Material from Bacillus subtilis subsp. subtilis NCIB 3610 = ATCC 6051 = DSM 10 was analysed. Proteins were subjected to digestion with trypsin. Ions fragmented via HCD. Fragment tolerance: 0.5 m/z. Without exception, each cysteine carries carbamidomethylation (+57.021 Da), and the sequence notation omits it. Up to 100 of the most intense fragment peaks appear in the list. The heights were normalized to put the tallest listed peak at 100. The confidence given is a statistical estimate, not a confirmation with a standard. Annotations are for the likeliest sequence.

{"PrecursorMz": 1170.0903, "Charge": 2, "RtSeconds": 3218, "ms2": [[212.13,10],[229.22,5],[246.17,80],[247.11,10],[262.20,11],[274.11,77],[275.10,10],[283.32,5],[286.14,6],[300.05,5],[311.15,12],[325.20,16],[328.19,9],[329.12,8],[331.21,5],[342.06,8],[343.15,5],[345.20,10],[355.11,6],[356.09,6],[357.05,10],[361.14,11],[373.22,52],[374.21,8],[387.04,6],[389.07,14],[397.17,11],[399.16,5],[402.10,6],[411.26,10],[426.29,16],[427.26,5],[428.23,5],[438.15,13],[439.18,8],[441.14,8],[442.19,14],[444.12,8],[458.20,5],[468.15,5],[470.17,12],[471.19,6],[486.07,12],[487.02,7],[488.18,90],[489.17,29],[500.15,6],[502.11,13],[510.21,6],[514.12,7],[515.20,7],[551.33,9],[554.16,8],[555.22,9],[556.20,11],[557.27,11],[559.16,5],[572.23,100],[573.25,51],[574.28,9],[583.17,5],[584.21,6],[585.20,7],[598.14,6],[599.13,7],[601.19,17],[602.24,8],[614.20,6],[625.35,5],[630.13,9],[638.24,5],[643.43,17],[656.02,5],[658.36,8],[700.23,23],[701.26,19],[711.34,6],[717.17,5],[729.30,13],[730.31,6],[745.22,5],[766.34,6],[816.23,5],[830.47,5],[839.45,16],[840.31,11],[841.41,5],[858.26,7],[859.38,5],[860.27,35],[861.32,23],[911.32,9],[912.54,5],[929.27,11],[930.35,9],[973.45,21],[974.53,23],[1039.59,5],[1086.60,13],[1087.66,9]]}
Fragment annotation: 262.20 y2 +DK, 361.14 y3 +V, 572.23 y5 +PN, 643.43 y6 +A, 700.23 y7 +G, 860.27 y8 +C, 973.45 y9 +I, 1086.60 y10 +I, 274.11 b2 +CL, 373.22 b3 +V, 488.18 b4 +D, 601.19 b5 +I, 658.36 b6 +G, 729.30 b7 +A, 858.26 b8 +E, 929.27 b9 +A, 458.20 y4-NH3, 554.16 y5-H2O, 555.22 y5-NH3, 625.35 y6-H2O, 355.11 b3-H2O, 470.17 b4-H2O, 583.17 b5-H2O, 711.34 b7-H2O, 911.32 b9-H2O, 246.17 a2, 345.20 a3, 830.47 a8, 374.21 b3 iso1, 489.17 b4 iso1, 573.25 y5 iso1, 602.24 b5 iso1, 730.31 b7 iso1, 861.32 y8 iso1, 1087.66 y10 iso1
Potential peptides: {"CLVDIGAEAPVQIICGAPNVDK": "99%"}
Chemical formula: C100H167N27O33S2; Calculated mass: 2338.1661 Da; Mass error: -0.0 ppm; Share of listed intensity explained: 60%; Bonds covered: 16 of 21; From protein: Phenylalanine--tRNA ligase beta subunit (pheT, P17922); Residues: 66-87; Stretches of unproven order: C1-L2, P10-Q12, P18-N19, D21-K22